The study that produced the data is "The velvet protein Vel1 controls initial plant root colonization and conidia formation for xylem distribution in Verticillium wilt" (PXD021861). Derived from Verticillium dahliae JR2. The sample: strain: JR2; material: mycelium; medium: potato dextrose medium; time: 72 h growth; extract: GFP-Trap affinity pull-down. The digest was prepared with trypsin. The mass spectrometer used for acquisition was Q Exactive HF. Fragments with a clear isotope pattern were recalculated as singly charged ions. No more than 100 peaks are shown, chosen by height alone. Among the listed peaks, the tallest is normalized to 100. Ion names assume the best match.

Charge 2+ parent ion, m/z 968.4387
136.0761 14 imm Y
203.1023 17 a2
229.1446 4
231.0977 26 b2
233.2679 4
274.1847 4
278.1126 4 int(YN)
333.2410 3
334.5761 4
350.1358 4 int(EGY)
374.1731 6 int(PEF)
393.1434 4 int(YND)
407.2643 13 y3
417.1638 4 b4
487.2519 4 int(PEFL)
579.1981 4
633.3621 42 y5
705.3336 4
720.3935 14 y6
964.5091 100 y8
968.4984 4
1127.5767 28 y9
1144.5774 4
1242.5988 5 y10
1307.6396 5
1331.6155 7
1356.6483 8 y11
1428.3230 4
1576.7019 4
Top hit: TEEGYNDYPFSPEFLK (secure)
Elemental formula: C90H122N18O30
Share of listed intensity explained: 85%
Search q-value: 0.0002
Protein: NADH:flavin oxidoreductase/NADH oxidase N-terminal domain-containing protein (BJF96_g4945, A0A2J8DC59)
Taxon: Verticillium dahliae
Measured neutral mass: 1934.863 Da
Residues whose order the peaks leave open: T1-E2, E3-G4, P9-F10, P12-E13, F14-K16